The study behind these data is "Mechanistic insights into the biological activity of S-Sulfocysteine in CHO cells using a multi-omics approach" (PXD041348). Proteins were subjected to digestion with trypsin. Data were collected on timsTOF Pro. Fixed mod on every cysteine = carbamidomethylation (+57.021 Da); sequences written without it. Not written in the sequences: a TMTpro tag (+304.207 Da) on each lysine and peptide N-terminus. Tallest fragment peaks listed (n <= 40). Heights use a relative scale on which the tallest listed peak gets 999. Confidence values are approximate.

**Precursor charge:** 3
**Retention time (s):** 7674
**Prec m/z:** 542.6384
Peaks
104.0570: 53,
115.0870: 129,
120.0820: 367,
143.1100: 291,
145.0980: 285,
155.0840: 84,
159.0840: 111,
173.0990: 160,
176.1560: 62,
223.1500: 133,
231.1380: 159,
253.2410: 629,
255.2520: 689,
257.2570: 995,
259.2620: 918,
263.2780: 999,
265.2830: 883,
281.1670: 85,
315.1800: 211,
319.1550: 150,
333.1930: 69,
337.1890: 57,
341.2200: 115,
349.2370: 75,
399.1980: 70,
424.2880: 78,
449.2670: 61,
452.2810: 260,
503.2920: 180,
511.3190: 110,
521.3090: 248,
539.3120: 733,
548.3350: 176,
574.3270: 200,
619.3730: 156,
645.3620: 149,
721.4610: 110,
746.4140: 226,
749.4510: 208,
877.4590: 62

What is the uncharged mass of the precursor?
First m/z − 1.00728, then × 3: 1624.893 Da.

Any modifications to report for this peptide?
Negative.

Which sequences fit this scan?
FSPLMTAAGLGTR 0.99

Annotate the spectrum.
120.0820 F immonium | 315.1800 y3-H2O | 333.1930 y3 | 424.2880 a1 | 452.2810 b1 | 503.2920 y5 | 511.3190 a2 | 521.3090 b2-H2O | 539.3120 b2 | 574.3270 y6 | 645.3620 y7 | 746.4140 y8 | 749.4510 b4 | 877.4590 y9

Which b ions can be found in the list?
b1, b2 and b4.

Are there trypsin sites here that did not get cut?
None present.